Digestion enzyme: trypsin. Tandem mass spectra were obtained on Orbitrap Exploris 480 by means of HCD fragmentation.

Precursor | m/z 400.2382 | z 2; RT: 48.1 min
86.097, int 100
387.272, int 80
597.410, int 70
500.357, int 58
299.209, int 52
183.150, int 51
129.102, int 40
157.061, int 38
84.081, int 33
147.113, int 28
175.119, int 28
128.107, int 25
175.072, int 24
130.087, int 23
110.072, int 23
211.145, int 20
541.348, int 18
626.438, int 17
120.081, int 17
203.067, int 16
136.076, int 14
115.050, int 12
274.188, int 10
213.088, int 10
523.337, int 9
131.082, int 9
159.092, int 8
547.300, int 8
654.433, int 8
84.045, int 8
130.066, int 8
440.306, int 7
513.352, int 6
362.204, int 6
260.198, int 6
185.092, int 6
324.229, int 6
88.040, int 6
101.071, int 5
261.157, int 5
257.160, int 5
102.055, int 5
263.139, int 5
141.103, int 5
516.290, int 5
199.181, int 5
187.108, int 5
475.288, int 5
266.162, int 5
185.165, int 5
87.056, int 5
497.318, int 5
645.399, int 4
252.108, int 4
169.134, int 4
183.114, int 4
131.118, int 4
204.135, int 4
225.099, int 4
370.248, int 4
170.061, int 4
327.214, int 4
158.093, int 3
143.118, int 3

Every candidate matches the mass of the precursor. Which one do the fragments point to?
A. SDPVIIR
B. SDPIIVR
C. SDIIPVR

Option B, SDPIIVR. The counts of b and y ions that match are 5 for A, 7 for B and 5 for C.

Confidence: 98%
Peak identities: 86.097 L/I immonium, 88.040 D immonium, 158.093 y1-NH3, 175.072 a2, 175.119 y1, 183.150 internal-PI-CO, 185.092 internal-DP-CO, 203.067 b2, 211.145 internal-PI, 213.088 internal-DP, 257.160 y2-NH3, 274.188 y2, 299.209 y5^2+, 324.229 internal-PII, 370.248 y3-NH3, 387.272 y3, 500.357 y4, 597.410 y5